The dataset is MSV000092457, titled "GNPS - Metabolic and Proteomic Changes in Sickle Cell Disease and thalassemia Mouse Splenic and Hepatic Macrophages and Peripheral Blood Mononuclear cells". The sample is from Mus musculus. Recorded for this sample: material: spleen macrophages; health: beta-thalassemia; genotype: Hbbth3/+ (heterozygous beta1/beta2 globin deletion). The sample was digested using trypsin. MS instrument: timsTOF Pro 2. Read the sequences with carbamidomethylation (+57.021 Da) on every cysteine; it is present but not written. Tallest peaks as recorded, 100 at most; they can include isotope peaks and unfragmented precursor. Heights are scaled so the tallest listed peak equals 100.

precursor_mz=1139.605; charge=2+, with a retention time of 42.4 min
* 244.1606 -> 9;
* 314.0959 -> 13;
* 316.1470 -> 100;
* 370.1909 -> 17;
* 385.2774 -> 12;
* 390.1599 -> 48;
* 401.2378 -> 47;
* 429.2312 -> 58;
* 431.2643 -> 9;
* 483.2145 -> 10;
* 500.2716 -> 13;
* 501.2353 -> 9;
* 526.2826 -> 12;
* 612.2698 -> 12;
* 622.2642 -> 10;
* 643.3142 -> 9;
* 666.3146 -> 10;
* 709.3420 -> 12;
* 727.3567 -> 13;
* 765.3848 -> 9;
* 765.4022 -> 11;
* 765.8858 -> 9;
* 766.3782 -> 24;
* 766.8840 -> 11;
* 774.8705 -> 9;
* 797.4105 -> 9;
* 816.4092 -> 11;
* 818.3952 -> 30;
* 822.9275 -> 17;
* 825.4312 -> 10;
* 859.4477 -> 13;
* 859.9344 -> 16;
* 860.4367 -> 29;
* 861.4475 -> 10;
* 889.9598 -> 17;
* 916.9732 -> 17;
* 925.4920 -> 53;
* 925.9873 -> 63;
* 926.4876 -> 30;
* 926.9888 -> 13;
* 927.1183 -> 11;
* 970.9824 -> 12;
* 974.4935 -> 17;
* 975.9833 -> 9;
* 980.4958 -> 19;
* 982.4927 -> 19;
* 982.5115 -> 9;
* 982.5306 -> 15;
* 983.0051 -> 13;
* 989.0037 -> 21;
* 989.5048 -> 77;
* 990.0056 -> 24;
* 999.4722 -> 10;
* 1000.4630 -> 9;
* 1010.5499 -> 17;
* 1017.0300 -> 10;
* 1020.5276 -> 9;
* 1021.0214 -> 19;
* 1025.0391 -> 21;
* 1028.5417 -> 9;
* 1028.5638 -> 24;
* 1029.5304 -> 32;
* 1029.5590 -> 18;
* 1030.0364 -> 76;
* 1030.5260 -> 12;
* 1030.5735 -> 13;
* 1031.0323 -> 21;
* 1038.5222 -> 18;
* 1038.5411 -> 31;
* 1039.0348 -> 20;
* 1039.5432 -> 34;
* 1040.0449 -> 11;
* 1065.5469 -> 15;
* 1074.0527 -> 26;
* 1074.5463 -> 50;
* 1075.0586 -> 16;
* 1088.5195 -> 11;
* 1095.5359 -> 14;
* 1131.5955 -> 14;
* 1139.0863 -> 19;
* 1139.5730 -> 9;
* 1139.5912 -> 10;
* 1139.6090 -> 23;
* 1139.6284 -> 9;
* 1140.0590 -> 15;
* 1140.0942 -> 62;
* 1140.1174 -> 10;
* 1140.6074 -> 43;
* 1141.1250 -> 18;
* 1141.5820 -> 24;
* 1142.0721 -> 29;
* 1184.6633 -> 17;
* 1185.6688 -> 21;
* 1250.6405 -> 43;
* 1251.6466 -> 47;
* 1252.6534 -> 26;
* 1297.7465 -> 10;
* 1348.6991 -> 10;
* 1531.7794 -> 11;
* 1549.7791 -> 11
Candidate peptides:
* SLDIPYEYLRPSLVENSVAI [99%]
Chemical formula: C104H164N24O33 | Share of listed intensity explained: 49% | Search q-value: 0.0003 | Measured neutral mass: 2277.195 Da
Peak labels:
  1028.5638 y10
  1184.6633 y11
  1297.7465 y12
  925.4920 y16++
  1039.5432 y18++
  316.1470 b3
  429.2312 b4
  526.2826 b5
  818.3952 b7
  1250.6405 b10
  989.0037 b17++
  1038.5411 b18++
  1074.0527 b19++
  1010.5499 y10-H2O
  916.9732 y16-NH3++
  709.3420 b12-NH3++
  765.4022 b13-H2O++
  980.4958 b17-NH3++
  1029.5304 b18-H2O++
  1030.0364 b18-NH3++
  1065.5469 b19-NH3++
  401.2378 a4
  1139.6090 precursor++
  666.3146 int(PYEYL)
  925.9873 y16++ iso1
  926.4876 y16++ iso2
  926.9888 y16++ iso3
  1029.5590 y10 iso1
  1039.0348 b18++ iso1
  1040.0449 y18++ iso1
  1074.5463 b19++ iso1
  1185.6688 y11 iso1
  1251.6466 b10 iso1
  1252.6534 b10 iso2